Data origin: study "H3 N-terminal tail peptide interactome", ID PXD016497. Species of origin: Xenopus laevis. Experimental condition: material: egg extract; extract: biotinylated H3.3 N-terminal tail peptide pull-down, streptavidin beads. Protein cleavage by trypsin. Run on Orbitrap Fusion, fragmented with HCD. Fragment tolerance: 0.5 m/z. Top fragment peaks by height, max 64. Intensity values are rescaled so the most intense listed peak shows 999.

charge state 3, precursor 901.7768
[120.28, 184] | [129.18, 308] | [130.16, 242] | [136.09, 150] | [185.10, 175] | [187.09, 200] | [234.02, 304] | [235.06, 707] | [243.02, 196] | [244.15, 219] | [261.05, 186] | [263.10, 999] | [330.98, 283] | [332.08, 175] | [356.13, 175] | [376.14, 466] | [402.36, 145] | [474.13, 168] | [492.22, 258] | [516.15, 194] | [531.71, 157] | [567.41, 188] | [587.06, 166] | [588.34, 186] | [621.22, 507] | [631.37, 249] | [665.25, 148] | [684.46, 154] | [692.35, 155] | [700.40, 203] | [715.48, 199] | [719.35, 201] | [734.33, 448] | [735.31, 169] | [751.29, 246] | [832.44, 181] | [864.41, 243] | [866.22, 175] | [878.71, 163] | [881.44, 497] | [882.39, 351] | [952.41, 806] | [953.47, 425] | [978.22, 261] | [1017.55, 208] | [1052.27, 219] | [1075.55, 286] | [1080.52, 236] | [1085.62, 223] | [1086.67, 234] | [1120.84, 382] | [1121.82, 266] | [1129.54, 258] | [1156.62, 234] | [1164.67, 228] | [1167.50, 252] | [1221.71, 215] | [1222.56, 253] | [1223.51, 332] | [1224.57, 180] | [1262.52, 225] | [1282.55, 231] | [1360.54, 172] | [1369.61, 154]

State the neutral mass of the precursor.
That works out to 2702.309 Da: (m/z − 1.00728) × 3.

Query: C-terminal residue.
That is lysine (K).

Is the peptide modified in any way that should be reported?
No, there is none to report.

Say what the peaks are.
y2 +SK at 234.02, y4 +EE at 492.22, y5 +E at 621.22, y6 +L at 734.33, y7 +F at 881.44, y8 +A at 952.41, y9 +Q at 1080.52, y10 +S at 1167.50, y19^2+ at 1085.62, y20^2+ +S at 1129.54, y21^2+ +A at 1164.67, b2 +DF at 263.10, b3 +L at 376.14, b8 at 832.44, b10 +KD at 1075.55, b11 +F at 1222.56, y4-H2O at 474.13, b5-H2O at 516.15, a2 at 235.06, b7-H2O or y18^3+ at 700.40, y6 13C at 735.31, y7 13C at 882.39, y8 13C at 953.47

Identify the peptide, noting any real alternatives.
DFLASALNKDFLSNSQAFLEEESK
Posterior probability: 99%

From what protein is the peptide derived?
Pericentriolar material 1 protein (pcm1, Q9PVV4), residues 169 to 192; number of other genes with the same peptide: 3.

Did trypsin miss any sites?
Uncut after K9; total 1.

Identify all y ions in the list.
y2, y4, y5, y6, y7, y8, y9, y10, y19, y20 and y21.

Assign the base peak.
The signal at m/z 263.10 corresponds to b2, namely the first 2 residues (DF), charge 1+.